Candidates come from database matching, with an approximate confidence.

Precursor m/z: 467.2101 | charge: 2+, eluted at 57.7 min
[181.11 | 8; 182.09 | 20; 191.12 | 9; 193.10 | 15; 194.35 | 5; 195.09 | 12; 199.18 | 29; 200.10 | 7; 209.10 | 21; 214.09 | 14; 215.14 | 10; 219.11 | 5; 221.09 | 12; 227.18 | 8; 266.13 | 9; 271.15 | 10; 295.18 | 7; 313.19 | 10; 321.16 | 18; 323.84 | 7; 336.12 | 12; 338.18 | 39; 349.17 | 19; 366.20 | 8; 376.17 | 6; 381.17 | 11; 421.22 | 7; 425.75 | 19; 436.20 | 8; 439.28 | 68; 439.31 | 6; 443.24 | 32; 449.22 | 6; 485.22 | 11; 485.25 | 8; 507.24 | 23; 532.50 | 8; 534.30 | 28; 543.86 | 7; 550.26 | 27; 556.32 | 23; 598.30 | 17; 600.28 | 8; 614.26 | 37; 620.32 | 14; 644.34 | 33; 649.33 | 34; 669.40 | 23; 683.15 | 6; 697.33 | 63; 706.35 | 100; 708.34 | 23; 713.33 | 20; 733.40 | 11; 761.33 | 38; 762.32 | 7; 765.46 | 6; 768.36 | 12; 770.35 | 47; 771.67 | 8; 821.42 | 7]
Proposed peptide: YGDLM(ox)YR
Reliability: 99%
PTMs: oxidation on M5; Molecular formula: C41H60N10O13S; Calculated mass: 932.4062 Da; Mass error: -0.6 ppm; From protein: Carboxyl-terminal protease (ctpA-1, Q8KD83); Position in protein: 372-378; Observed mass: 932.406 Da
Ion assignments:
[181.11 | 8 = n/a; 182.09 | 20 = n/a; 191.12 | 9 = n/a; 193.10 | 15 = a2; 194.35 | 5 = n/a; 195.09 | 12 = n/a; 199.18 | 29 = n/a; 200.10 | 7 = n/a; 209.10 | 21 = n/a; 214.09 | 14 = n/a; 215.14 | 10 = n/a; 219.11 | 5 = n/a; 221.09 | 12 = b2; 227.18 | 8 = n/a; 266.13 | 9 = n/a; 271.15 | 10 = n/a; 295.18 | 7 = n/a; 313.19 | 10 = n/a; 321.16 | 18 = y2-NH3; 323.84 | 7 = n/a; 336.12 | 12 = b3; 338.18 | 39 = y2; 349.17 | 19 = n/a; 366.20 | 8 = n/a; 376.17 | 6 = n/a; 381.17 | 11 = n/a; 421.22 | 7 = y3-CH4SO; 425.75 | 19 = n/a; 436.20 | 8 = n/a; 439.28 | 68 = n/a; 439.31 | 6 = n/a; 443.24 | 32 = n/a; 449.22 | 6 = n/a; 485.22 | 11 = y3; 485.25 | 8 = n/a; 507.24 | 23 = n/a; 532.50 | 8 = n/a; 534.30 | 28 = y4-CH4SO; 543.86 | 7 = n/a; 550.26 | 27 = n/a; 556.32 | 23 = n/a; 598.30 | 17 = y4; 600.28 | 8 = n/a; 614.26 | 37 = n/a; 620.32 | 14 = n/a; 644.34 | 33 = n/a; 649.33 | 34 = y5-CH4SO; 669.40 | 23 = n/a; 683.15 | 6 = n/a; 697.33 | 63 = n/a; 706.35 | 100 = y6-CH4SO; 708.34 | 23 = n/a; 713.33 | 20 = y5; 733.40 | 11 = n/a; 761.33 | 38 = n/a; 762.32 | 7 = n/a; 765.46 | 6 = n/a; 768.36 | 12 = n/a; 770.35 | 47 = y6; 771.67 | 8 = n/a; 821.42 | 7 = n/a]
Another precursor seems to contribute: QALLANM(ox)R (2+), giving 200.10 b2 | 313.19 b3 | 436.20 y3 | 507.24 y4 | 620.32 y5 | 733.40 y6

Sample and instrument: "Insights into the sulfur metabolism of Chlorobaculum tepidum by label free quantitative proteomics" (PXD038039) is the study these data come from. Sample: Chlorobaculum tepidum TLS. The sample: material: whole cell lysate; time: 40 hours post incubation. Cleaved with trypsin. Fragmentation: HCD.